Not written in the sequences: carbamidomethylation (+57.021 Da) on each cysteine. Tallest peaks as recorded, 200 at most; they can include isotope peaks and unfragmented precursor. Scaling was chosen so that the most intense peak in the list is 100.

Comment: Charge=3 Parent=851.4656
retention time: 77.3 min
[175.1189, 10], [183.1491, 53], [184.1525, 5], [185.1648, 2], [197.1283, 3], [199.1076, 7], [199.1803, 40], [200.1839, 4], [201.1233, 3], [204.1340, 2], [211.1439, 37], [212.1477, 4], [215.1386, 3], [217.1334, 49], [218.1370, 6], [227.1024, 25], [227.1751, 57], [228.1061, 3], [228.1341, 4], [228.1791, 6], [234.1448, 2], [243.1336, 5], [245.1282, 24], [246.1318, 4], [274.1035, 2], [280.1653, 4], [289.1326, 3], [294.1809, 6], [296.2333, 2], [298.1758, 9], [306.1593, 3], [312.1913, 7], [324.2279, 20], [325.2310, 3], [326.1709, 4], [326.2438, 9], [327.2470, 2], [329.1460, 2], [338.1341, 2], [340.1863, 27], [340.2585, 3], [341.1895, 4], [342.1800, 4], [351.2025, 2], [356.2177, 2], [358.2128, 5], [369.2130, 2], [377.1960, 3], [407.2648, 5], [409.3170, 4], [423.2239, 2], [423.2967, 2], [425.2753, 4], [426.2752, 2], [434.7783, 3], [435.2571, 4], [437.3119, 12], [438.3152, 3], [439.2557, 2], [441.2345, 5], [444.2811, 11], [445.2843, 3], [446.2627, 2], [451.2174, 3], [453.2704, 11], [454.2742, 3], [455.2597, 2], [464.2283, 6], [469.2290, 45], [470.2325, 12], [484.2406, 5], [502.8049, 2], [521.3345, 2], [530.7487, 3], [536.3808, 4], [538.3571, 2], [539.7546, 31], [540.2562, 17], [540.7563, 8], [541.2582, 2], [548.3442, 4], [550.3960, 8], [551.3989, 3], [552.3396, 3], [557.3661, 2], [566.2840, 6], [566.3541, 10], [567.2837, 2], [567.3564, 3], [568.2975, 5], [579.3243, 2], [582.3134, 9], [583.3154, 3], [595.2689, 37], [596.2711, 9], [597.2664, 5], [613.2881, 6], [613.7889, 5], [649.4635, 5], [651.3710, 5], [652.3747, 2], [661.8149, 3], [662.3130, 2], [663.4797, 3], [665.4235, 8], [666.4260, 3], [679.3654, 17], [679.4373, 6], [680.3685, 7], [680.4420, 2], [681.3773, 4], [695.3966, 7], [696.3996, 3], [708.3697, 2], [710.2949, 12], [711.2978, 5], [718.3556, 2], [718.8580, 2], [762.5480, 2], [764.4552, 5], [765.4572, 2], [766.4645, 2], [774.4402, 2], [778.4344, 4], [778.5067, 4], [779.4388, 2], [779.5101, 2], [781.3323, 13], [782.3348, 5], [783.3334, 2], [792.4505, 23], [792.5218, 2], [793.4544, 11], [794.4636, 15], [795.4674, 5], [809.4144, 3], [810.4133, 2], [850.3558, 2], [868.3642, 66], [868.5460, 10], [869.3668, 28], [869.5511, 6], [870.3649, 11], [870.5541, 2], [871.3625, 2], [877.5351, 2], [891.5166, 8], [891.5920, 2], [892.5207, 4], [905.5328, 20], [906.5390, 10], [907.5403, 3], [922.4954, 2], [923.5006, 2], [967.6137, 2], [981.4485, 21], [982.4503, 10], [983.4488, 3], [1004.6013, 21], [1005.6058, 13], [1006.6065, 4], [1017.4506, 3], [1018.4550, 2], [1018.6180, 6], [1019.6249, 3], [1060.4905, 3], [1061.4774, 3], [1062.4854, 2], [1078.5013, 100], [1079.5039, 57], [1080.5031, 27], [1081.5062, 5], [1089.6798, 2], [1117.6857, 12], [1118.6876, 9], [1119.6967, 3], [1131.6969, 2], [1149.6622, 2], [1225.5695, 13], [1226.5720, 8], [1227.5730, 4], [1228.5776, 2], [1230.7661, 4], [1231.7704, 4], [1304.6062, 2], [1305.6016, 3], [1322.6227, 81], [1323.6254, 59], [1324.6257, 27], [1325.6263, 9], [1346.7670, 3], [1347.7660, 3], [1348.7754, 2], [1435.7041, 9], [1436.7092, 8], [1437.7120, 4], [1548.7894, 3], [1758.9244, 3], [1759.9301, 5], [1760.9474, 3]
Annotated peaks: 175.1189 is y1; 306.1593 is y2; 377.1960 is y3; 464.2283 is y4; 595.2689 is y5; 710.2949 is y6; 781.3323 is y7; 868.3642 is y8; 981.4485 is y9; 1078.5013 is y10; 539.7546 is y10++; 1225.5695 is y11; 613.2881 is y11++; 1322.6227 is y12; 661.8149 is y12++; 1435.7041 is y13; 718.3556 is y13++; 1548.7894 is y14; 1758.9244 is y16; 227.1751 is b2; 326.2438 is b3; 423.2967 is b4; 552.3396 is b5; 665.4235 is b6; 794.4636 is b7; 891.5166 is b8; 1004.6013 is b9; 1117.6857 is b10; 1230.7661 is b11; 289.1326 is y2-NH3; 1060.4905 is y10-H2O; 1061.4774 is y10-NH3; 530.7487 is y10-H2O++; 1304.6062 is y12-H2O; 1305.6016 is y12-NH3; 199.1803 is a2; 183.1491 is PL-CO internal; 197.1283 is VP internal; 199.1076 is PE-CO internal; 201.1233 is IS internal; 211.1439 is PL internal; 215.1386 is EI-CO internal; 217.1334 is PF-CO internal; 227.1024 is PE internal; 243.1336 is EI internal; 245.1282 is PF internal; 274.1035 is SAD internal; 280.1653 is PIS-H2O internal; 298.1758 is PIS internal; 324.2279 is PLI internal; 326.1709 is VPE internal; 340.1863 is PEI internal; 340.2585 is LIL internal; 342.1800 is PFP internal; 358.2128 is LPF internal; 369.2130 is PISA internal; 437.3119 is PLIL internal; 439.2557 is IVPE internal; 453.2704 is IEPL internal; 469.2290 is PEIE internal; 484.2406 is PISAD internal; 566.2840 is PEIEP internal; 679.3654 is PEIEPL internal; 184.1525 is PL-CO internal 13C; 200.1839 is a2 13C; 212.1477 is PL internal 13C; 218.1370 is PF-CO internal 13C; 228.1061 is PE internal 13C; 228.1791 is b2 13C; 246.1318 is PF internal 13C; 325.2310 is PLI internal 13C; 327.2470 is b3 13C; 341.1895 is PEI internal 13C; 438.3152 is PLIL internal 13C; 454.2742 is IEPL internal 13C; 470.2325 is PEIE internal 13C; 540.2562 is y10++ 13C; 540.7563 is y10++ 13C2; 541.2582 is y10++ 13C3; 567.2837 is PEIEP internal 13C; 596.2711 is y5 13C; 613.7889 is y11++ 13C; 662.3130 is y12++ 13C; 666.4260 is b6 13C; 680.3685 is PEIEPL internal 13C; 681.3773 is PEIEPL internal 13C2; 711.2978 is y6 13C; 718.8580 is y13++ 13C; 782.3348 is y7 13C; 783.3334 is y7 13C2; 795.4674 is b7 13C; 869.3668 is y8 13C; 870.3649 is y8 13C2; 871.3625 is y8 13C3; 892.5207 is b8 13C; 982.4503 is y9 13C; 983.4488 is y9 13C2; 1005.6058 is b9 13C; 1006.6065 is b9 13C2; 1062.4854 is y10-NH3 13C; 1079.5039 is y10 13C; 1080.5031 is y10 13C2; 1081.5062 is y10 13C3; 1118.6876 is b10 13C; 1119.6967 is b10 13C2; 1226.5720 is y11 13C; 1227.5730 is y11 13C2; 1228.5776 is y11 13C3; 1231.7704 is b11 13C; 1323.6254 is y12 13C; 1324.6257 is y12 13C2; 1325.6263 is y12 13C3; 1436.7092 is y13 13C; 1437.7120 is y13 13C2; 1759.9301 is y16 13C; 1760.9474 is y16 13C2
Candidate peptides:
1) LIVPEIEPLILPFPISADMSAMR | high
PTMs: none
Molecular formula: C118H194N26O32S2
Calculated mass: 2551.3794 Da
Matched intensity: 81%
Cleavages seen: 21 of 22
Source protein: Phenylalanine--tRNA ligase beta subunit (pheT, B6EN07)
Position in protein: 523-545
Species: Aliivibrio salmonicida
Stretches of unproven order: none

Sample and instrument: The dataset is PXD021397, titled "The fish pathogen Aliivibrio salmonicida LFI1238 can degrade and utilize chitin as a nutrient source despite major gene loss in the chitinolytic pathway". Sample species: Aliivibrio salmonicida LFI1238. Experimental condition: strain: LFI1238; medium: minimal medium with 1% beta-chitin as sole carbon source; time: mid-exponential phase. Digestion of the proteins employed trypsin. Measured on Q Exactive (HCD).